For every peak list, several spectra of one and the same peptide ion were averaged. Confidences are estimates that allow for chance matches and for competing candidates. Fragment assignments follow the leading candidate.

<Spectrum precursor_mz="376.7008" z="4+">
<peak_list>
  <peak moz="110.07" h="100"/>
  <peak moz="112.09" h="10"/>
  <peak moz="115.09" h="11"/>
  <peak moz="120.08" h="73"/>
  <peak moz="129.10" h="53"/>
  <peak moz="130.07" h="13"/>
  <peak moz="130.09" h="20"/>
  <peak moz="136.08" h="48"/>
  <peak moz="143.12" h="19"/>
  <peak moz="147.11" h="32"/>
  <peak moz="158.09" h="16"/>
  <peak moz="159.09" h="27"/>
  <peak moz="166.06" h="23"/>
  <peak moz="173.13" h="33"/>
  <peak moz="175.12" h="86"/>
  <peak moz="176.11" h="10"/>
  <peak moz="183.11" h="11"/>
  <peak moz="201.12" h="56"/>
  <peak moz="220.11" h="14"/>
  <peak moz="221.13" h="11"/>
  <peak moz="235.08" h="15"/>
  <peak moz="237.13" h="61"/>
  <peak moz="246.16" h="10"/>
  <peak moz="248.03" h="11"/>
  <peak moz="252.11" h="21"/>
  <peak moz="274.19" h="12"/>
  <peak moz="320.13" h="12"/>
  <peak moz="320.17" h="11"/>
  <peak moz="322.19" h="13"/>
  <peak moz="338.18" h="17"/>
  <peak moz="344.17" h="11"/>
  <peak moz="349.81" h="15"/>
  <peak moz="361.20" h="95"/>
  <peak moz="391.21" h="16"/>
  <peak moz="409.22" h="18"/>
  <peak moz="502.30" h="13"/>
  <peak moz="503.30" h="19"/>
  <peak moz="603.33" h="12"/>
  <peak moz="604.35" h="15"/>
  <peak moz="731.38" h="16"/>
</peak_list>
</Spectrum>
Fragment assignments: y1 at 175.12 | y2 at 361.20 | y4 at 603.33 | y5 at 731.38 | b2 at 237.13 | b3 at 338.18 | b4 at 409.22 | b9+++ at 344.17 | y1-NH3 at 158.09 | b3-H2O at 320.17 | b4-H2O at 391.21 | NH internal at 252.11 | imm(H) at 110.07 | imm(R-NH3) at 112.09 | imm(W) at 159.09
Interpretation: VHTAINHQEIWR (confidence 0.99)
PTMs: none | Molecular formula: C67H102N22O18 | Calculated mass: 1502.7742 Da | Matched intensity: 48% | Cleavages seen: 8 of 11 | Protein match: 2-isopropylmalate synthase (leuA, P09151) | Protein positions: 257-268 | Organism: Escherichia coli | Stretches of unproven order: V1-H2, I5-H7

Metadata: The sample was prepared from Escherichia coli. Ions fragmented via HCD.